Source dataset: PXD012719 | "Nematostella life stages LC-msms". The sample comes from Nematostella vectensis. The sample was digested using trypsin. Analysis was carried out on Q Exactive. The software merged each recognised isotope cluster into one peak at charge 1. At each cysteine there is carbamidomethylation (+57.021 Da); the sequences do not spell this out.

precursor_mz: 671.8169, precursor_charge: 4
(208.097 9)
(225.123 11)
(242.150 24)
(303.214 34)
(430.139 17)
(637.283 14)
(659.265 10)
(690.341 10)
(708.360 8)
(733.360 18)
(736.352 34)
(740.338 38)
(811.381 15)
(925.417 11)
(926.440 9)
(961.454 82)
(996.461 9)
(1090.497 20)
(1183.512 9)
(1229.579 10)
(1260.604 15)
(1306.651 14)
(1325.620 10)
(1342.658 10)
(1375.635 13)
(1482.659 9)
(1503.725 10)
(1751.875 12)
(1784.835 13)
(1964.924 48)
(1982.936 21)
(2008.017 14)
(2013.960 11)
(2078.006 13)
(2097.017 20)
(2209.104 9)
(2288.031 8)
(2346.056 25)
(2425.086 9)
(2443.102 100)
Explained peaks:
225.12: b2-NH3
242.15: b2
303.21: y2
430.14: int PGCD
733.36: y5
961.45: y7
1090.50: y8
1260.60: y10
1375.64: y11
1503.73: y12
2013.96: y16
2346.06: y19
2425.09: y20-H2O
2443.10: y20
Candidates:
1. LQPGCDYSLFKDGIEPMWEDKR | 90%
PTMs: only the fixed ones | Formula: C119H178N30O37S2 | Monoisotopic mass: 2683.2411 Da | Error: -1.0 ppm | Explained intensity: 50% | Protein: EIF-4F 25 kDa subunit (NEMVEDRAFT_v1g196099, A7REQ6) | Protein positions: 51-72 | Taxon: Nematostella vectensis